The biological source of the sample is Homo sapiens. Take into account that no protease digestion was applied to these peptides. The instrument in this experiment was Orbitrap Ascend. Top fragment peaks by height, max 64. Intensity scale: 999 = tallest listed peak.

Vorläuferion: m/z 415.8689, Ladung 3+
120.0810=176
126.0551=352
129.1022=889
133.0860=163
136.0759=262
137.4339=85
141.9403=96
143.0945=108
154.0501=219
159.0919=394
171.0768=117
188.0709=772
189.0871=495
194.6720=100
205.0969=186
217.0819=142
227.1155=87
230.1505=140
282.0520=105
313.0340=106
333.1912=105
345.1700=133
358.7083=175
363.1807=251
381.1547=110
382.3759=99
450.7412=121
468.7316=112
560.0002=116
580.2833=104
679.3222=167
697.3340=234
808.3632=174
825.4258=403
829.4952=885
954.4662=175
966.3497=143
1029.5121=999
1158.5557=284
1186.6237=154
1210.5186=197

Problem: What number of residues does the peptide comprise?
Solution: 9 residues.

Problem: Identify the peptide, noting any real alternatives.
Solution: SEERFYTKW (99%)

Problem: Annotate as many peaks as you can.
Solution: 120.0810 is immonium F, 136.0759 is immonium Y, 159.0919 is immonium W, 189.0871 is a_2+, 205.0969 is y_1+, 217.0819 is b_2+, 333.1912 is y_2+, 450.7412 is y_6++, 1029.5121 is y_7+, 1158.5557 is y_8+